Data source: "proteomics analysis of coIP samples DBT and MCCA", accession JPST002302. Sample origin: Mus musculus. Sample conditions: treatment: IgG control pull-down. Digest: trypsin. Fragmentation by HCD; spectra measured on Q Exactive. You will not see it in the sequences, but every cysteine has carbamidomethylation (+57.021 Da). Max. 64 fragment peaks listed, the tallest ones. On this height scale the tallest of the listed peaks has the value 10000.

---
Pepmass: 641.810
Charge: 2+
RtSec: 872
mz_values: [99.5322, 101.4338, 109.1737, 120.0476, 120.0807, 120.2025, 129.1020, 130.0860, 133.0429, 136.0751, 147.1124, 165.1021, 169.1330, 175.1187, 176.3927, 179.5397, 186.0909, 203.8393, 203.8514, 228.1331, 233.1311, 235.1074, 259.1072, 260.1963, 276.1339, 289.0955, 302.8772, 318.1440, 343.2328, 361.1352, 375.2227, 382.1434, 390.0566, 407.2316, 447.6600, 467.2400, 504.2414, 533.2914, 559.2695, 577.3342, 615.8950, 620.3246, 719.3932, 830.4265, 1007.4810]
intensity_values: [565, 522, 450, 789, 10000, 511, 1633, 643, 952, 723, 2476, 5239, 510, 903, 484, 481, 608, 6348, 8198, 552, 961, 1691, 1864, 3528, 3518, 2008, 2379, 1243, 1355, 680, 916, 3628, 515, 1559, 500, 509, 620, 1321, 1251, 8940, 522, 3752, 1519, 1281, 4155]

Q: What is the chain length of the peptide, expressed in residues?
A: It contains 11 residues.

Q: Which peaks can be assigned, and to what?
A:
120.0807  F immonium
1007.4810  y9
620.3246  y6
260.1963  y2
276.1339  b2
147.1124  y1
259.1072  b2-NH3
129.1020  y1-H2O
719.3932  y7
533.2914  y5
830.4265  y8-NH3
559.2695  y10-H2O^2
133.0429  C(cam) immonium
375.2227  y3
361.1352  internal SGTD
130.0860  y1-NH3
504.2414  y9^2

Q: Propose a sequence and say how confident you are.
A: FQCQVSGTDLK - 0.99

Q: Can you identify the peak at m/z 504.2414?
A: What appears at m/z 504.2414 is y9^2, namely the last 9 residues (CQVSGTDLK), charge 2+.

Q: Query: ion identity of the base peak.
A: The identity of the m/z 120.0807 peak is F immonium: the immonium ion of phenylalanine.

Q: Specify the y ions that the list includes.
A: y1, y2, y3, y5, y6, y7 and y9.

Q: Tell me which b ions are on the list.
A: b2.